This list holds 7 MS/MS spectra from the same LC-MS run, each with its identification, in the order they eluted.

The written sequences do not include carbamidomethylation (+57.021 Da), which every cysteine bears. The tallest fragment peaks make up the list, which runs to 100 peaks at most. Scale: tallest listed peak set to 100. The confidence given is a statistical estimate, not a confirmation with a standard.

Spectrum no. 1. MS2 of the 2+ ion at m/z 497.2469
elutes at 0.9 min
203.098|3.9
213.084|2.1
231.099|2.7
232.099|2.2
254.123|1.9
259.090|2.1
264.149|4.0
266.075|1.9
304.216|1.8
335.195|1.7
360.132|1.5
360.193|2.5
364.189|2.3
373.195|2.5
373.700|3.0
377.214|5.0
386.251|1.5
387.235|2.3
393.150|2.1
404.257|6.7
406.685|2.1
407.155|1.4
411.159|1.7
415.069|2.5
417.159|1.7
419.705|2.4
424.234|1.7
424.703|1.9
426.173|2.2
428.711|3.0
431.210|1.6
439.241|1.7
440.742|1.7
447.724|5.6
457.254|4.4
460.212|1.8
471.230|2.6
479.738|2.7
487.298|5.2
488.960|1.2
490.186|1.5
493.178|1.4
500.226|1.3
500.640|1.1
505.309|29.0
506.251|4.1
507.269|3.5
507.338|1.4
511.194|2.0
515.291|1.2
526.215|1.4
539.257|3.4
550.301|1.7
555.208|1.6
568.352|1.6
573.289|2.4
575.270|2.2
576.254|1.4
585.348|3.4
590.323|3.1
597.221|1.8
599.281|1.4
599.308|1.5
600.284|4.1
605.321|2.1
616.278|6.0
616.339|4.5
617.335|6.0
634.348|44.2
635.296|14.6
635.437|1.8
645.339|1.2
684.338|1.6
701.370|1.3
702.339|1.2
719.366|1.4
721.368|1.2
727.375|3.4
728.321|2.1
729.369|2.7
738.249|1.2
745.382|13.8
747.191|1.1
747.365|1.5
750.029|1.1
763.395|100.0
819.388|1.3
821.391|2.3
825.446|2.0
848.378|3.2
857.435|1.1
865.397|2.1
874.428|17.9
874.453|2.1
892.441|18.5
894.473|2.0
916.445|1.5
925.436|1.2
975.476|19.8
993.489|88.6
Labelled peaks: y3 +TRK at 404.26, y4 +T at 505.31, y5 +E at 634.35, y6 +E at 763.40, y7 +E at 892.44, b2 +TE at 231.10, y3-H2O at 386.25, y3-NH3 at 387.24, y4-H2O at 487.30, y5-H2O at 616.34, y5-NH3 at 617.34, y6-H2O at 745.38, y6-H2O++ at 373.20, y7-H2O at 874.43, b2-H2O at 213.08, prec at 993.49, int(EE) at 259.09
Assignment: TEEETTRK, near certain
Error: +1.8 ppm
Stretches of unproven order: T6-K8

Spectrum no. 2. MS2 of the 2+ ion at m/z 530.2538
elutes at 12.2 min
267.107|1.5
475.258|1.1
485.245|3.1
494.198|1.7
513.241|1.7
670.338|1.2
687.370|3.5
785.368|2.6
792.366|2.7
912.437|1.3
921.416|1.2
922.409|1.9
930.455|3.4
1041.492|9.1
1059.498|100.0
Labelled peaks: y5 at 687.37, y7 +QD at 930.46, y5-NH3 at 670.34, y6-NH3 at 785.37, y7-H2O at 912.44, prec at 1059.50
Assignment: EQDRPCVR, very likely
Error: +0.3 ppm
Stretches of unproven order: Q2-D3, R4-R8

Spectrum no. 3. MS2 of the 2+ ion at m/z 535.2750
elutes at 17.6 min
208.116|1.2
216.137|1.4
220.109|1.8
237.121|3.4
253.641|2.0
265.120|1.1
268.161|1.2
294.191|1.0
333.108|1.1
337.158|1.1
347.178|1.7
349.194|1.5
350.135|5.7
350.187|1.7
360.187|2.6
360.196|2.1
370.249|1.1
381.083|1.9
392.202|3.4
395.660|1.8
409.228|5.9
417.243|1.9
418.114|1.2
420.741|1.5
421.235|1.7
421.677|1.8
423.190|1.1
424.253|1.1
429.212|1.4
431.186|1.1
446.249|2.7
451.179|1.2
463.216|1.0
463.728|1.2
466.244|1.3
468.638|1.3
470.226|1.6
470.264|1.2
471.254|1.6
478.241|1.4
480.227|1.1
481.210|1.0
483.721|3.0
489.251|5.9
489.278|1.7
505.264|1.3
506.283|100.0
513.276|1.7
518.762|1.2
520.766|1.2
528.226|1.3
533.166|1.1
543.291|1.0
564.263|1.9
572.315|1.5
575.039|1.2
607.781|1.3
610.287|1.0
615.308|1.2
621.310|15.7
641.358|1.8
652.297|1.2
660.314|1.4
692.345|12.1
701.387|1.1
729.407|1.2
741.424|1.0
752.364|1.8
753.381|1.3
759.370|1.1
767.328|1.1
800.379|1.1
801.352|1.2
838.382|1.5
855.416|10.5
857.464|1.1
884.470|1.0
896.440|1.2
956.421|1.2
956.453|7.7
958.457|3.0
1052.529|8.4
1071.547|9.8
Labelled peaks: y3 +PHR at 409.23, y4 +P at 506.28, y4++ at 253.64, y5 +D at 621.31, y6 +A at 692.35, y7 +Y at 855.42, y8 +T at 956.45, b5 at 564.26, y3-NH3 at 392.20, y4-NH3 at 489.25, y7-NH3 at 838.38, y8-NH3++ at 470.23, b3-H2O at 360.20, int(YAD) at 350.14, int(TYAD) at 451.18
Assignment: ITYADPPHR, near certain
Error: +0.2 ppm
Stretches of unproven order: P7-R9

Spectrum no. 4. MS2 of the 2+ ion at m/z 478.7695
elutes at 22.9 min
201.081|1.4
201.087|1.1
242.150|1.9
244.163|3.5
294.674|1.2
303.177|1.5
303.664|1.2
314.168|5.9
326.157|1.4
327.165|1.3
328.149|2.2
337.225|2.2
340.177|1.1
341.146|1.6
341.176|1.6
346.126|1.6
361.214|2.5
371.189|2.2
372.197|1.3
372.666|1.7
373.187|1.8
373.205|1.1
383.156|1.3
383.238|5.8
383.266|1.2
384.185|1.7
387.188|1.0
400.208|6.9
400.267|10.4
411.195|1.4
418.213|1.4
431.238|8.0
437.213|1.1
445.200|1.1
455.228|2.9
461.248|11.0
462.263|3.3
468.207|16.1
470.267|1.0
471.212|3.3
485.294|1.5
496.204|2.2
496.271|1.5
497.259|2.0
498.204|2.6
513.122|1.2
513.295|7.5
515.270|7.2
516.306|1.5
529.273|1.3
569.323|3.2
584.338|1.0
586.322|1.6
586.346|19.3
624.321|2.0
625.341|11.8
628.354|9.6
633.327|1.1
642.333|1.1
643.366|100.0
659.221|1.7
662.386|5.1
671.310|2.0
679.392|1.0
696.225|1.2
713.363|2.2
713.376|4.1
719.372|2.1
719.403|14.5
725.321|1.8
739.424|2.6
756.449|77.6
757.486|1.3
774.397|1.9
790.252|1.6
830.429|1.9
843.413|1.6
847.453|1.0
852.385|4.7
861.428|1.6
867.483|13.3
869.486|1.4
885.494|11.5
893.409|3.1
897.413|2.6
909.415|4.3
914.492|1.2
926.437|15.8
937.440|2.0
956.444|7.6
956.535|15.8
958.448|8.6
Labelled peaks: y2 +PK at 244.16, y3 +R at 400.27, y4 +W at 586.35, y5 +G at 643.37, y6 +L at 756.45, y7 +E at 885.49, b2 +AE at 201.09, b3 +L at 314.17, b4 +G at 371.19, b6 +WR at 713.38, y3-NH3 at 383.24, y4-NH3 at 569.32, y6-NH3 at 739.42, y7-H2O at 867.48, prec at 956.54, int(GWR) at 400.21, int(GWRP) at 497.26, int(LGWR) at 513.30
Assignment: AELGWRPK, near certain
Error: +0.5 ppm
Stretches of unproven order: P7-K8

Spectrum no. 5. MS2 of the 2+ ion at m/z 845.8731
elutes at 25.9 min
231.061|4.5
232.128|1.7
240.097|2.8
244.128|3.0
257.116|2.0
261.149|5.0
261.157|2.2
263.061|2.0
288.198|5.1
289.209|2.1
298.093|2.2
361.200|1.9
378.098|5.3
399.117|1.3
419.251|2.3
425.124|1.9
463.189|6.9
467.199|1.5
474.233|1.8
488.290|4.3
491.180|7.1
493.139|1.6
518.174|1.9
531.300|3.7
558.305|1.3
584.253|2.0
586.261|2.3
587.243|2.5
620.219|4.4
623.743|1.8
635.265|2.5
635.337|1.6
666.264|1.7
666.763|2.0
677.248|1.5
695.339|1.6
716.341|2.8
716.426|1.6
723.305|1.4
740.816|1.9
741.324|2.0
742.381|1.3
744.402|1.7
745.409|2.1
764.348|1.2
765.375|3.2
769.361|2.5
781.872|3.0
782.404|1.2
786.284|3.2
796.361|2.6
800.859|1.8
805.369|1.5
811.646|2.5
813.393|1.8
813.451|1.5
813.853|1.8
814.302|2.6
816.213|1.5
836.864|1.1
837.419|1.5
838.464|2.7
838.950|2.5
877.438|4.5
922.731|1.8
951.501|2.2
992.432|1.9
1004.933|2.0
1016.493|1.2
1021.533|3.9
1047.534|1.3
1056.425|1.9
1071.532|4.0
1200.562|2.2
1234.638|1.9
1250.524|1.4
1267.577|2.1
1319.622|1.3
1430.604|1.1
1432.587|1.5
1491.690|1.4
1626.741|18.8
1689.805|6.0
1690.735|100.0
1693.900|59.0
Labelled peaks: y2 +NK at 261.16, y5 +AGV at 488.29, y7 +EM[Oxidation] at 764.35, y8 +L at 877.44, y10 +GH at 1071.53, y11 +E at 1200.56, b3 +M[Oxidation]DD at 378.10, b4 +I at 491.18, b5 +E at 620.22, b6 +G at 677.25, b7 +H at 814.30, b9 +LE at 1056.43, b12++ +M[Oxidation]AG at 666.26, b13 +V at 1430.60, y2-NH3 at 244.13, b9-CH4SO at 992.43, prec-H2O++ at 836.86, prec at 1690.74, b12++ isotope at 666.76
Assignment: M[Oxidation]DDIEGHLEM[Oxidation]AGVNK, very likely
Error: -1.3 ppm
Stretches of unproven order: M1-D3, A11-G12, N14-K15

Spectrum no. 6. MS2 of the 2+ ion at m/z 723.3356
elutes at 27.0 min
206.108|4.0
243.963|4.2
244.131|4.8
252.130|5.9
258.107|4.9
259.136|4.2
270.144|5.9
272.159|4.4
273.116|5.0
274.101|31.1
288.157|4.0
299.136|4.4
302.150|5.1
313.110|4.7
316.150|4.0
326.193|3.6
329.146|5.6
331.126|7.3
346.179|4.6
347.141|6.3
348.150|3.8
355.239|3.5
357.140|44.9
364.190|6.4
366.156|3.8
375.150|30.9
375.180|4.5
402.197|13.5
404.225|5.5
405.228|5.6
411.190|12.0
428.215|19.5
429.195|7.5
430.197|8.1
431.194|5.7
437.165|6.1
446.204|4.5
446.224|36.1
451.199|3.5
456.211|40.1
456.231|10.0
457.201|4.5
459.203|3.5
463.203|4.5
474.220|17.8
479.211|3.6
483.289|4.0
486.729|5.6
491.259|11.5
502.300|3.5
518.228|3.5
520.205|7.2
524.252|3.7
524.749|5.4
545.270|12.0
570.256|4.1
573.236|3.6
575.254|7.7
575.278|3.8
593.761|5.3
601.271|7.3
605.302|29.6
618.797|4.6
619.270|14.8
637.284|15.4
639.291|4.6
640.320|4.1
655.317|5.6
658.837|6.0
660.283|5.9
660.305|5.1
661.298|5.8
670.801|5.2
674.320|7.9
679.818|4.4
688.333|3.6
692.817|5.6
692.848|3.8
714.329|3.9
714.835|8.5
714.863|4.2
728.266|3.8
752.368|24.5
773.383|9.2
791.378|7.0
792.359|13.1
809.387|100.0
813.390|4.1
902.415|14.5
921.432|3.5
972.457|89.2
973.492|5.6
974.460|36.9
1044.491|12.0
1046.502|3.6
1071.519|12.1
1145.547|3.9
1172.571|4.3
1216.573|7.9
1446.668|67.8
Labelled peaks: y4 at 404.23, y5 +S at 491.26, y6 +N at 605.30, y7 +F at 752.37, y8 +G at 809.39, y9 +Y at 972.46, y9++ at 486.73, y10 +V at 1071.52, y11 +T at 1172.57, b3 +TGD at 274.10, b4 +T at 375.15, b5 +V at 474.22, b6 +Y at 637.28, y8-H2O at 791.38, y8-NH3 at 792.36, b4-H2O at 357.14, b5-H2O at 456.21, b6-H2O at 619.27, a5 at 446.22, prec-H2O++ at 714.33, int(DTV) at 316.15, int(DTVY) at 479.21
Assignment: TGDTVYGFNSTAGR, near certain
Error: -1.1 ppm
Stretches of unproven order: T1-D3, T11-R14

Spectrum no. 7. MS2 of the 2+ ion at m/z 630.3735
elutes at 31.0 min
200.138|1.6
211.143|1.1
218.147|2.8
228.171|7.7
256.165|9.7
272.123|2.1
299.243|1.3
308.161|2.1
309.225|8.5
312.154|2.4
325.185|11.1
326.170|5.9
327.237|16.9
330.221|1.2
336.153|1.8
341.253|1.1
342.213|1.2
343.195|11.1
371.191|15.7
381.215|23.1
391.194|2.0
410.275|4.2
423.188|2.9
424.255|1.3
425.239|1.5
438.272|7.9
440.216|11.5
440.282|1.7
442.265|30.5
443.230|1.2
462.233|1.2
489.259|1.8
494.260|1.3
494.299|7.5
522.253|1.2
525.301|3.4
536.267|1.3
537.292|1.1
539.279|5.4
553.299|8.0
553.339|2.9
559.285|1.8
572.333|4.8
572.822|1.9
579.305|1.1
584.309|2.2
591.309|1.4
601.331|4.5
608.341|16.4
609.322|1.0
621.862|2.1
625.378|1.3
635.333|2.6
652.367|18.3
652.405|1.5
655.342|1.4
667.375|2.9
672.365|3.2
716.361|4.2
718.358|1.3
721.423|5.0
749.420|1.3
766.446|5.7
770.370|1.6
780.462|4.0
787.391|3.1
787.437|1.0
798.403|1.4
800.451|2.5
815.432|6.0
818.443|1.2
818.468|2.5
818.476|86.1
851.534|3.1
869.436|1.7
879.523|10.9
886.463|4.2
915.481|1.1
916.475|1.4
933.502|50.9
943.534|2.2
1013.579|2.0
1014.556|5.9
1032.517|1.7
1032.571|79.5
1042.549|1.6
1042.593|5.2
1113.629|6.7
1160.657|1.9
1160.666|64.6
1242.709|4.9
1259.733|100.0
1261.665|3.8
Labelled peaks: y2 +AK at 218.15, y3 +Y at 381.22, y4 +I at 494.30, y5 +N at 608.34, y6 +I at 721.42, y7 +P at 818.48, y8 +D at 933.50, y9 +V at 1032.57, y10 +K at 1160.67, b2 +VK at 228.17, b3 +V at 327.24, b4 +D at 442.27, b6 +PI at 652.41, b7 +N at 766.45, b8 +I at 879.52, b9 +Y at 1042.59, b10 +A at 1113.63, y2-H2O at 200.14, y5-NH3 at 591.31, y8-NH3 at 916.48, y9-H2O at 1014.56, b2-NH3 at 211.14, b3-H2O at 309.23, b4-H2O at 424.26, b4-NH3 at 425.24, b7-NH3 at 749.42, a3 at 299.24, a8 at 851.53, prec-NH3++ at 621.86, prec at 1259.73, int(VDP) at 312.15, int(PIN) at 325.19, int(DPI) at 326.17, int(KVD) at 343.20, int(NIY) at 391.19, int(PINI) at 438.27, int(DPIN) at 440.22, int(NIYA) at 462.23, int(PINIY) at 601.33
Assignment: VKVDPINIYAK, near certain
Error: +3.1 ppm
Stretches of unproven order: none

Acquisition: Organism(s): Caulobacter vibrioides NA1000. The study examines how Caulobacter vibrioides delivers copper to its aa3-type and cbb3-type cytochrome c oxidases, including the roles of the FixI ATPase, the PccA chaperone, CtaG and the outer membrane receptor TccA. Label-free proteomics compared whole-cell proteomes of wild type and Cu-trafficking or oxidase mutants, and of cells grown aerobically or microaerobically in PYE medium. Recorded for this sample: strain: NA1000; material: whole cells. Proteins were proteolysed with trypsin. The mass spectrometer was timsTOF Pro.